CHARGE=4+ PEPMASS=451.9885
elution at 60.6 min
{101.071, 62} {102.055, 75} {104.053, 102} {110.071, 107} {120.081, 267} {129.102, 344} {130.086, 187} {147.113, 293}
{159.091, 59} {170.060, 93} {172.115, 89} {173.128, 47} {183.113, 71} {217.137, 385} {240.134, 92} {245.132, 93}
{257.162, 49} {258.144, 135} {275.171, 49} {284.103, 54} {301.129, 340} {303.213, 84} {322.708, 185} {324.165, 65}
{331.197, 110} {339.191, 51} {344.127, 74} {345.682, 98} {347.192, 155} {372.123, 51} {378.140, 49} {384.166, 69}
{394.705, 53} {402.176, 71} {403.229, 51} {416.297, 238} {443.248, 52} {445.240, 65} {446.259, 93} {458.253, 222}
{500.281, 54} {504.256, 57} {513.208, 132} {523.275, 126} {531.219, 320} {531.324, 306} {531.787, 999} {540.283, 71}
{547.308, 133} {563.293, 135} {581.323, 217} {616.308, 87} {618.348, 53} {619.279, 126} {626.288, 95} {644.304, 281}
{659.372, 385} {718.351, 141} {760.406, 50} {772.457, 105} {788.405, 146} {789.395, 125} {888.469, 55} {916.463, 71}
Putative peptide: YHTEIVFARTSPQQK - high
PTMs: none
Elemental formula: C81H125N23O24
Backbone bonds with an ion: 10 of 14
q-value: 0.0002
From protein: Sodium/potassium-transporting ATPase subunit alpha-1 (ATP1A1, P05023)
Position in protein: 684-698
Protein's organism: Homo sapiens
Observed mass: 1803.925 Da
Order taken from the database: Y1-H2, A8-S11
Fragment annotation: 147.11 (y1 +K); 275.17 (y2 +Q); 403.23 (y3 +Q); 500.28 (y4 +P); 458.25 (y8^2); 531.79 (y9^2 +F); 581.32 (y10^2 +V); 301.13 (b2 +YH); 402.18 (b3 +T); 531.22 (b4 +E); 644.30 (b5 +I); 129.10 (y1-H2O); 130.09 (y1-NH3); 257.16 (y2-H2O); 258.14 (y2-NH3); 523.28 (y9-NH3^2); 384.17 (b3-H2O); 513.21 (b4-H2O); 626.29 (b5-H2O); 616.31 (a5); 443.25 (int. TEIV); 101.07 (Q immonium); 102.06 (E immonium); 110.07 (H immonium); 120.08 (F immonium)

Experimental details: organism=Homo sapiens. The sample: material: brain; extract: sarkosyl-insoluble fraction; method: label-free LC-MS/MS, Q Exactive Plus. Peptides were generated by digestion with trypsin. Fragmentation mode: HCD.